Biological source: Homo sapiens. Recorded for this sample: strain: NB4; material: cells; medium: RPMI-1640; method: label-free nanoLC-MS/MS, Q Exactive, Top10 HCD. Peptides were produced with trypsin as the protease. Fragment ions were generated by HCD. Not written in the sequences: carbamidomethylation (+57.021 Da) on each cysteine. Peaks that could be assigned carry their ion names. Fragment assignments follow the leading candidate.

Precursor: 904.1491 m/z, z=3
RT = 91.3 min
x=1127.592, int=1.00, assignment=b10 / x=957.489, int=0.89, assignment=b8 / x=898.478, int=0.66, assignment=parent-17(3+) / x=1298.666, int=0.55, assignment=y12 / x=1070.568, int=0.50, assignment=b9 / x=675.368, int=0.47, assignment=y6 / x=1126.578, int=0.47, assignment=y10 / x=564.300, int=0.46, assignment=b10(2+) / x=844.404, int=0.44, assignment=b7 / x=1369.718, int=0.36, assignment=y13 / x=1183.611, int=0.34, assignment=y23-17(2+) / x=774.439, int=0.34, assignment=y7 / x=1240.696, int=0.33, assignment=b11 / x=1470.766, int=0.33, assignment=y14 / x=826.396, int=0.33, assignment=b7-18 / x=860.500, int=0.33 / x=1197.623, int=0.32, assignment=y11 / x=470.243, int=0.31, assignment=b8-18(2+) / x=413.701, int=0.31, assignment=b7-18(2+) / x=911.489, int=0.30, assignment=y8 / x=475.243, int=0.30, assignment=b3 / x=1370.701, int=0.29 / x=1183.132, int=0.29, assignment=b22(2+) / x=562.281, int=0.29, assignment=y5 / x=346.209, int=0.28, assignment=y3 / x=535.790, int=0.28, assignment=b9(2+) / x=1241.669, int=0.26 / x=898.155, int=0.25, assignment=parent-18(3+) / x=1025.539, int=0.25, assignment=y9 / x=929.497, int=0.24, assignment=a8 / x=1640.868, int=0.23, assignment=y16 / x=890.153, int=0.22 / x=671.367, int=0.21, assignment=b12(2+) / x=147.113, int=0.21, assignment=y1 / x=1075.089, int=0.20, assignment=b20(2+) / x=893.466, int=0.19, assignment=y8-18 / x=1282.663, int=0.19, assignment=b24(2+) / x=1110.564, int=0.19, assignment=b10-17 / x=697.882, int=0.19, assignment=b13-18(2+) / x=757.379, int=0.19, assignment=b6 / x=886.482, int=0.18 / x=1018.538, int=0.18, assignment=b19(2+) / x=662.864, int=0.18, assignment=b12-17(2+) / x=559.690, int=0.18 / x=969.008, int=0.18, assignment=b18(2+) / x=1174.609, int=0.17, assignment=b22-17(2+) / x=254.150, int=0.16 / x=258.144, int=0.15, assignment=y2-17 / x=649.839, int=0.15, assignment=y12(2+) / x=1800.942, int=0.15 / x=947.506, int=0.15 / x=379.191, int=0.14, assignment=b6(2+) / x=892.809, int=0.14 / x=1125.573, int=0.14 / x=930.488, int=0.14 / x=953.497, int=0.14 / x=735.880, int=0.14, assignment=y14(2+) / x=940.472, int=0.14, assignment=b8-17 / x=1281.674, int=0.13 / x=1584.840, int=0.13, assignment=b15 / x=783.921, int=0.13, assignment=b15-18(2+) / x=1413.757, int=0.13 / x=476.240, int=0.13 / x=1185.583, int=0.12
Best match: [+43.0058]-RQFPNASLIGLTATATNHVLTDAQK
Assignment confidence: 99%
Lower-ranked matches: none
PTMs: carbamylation on the N-terminus; Precursor mass error: +2.1 ppm; Protein: ATP-dependent DNA helicase Q1 (RECQL, P46063); Position in protein: 243-267; Taxon: Homo sapiens; Precursor neutral mass: 2709.425 Da; Order not shown by the fragments: R1-F3, P4-A6, T21-D22, A23-Q24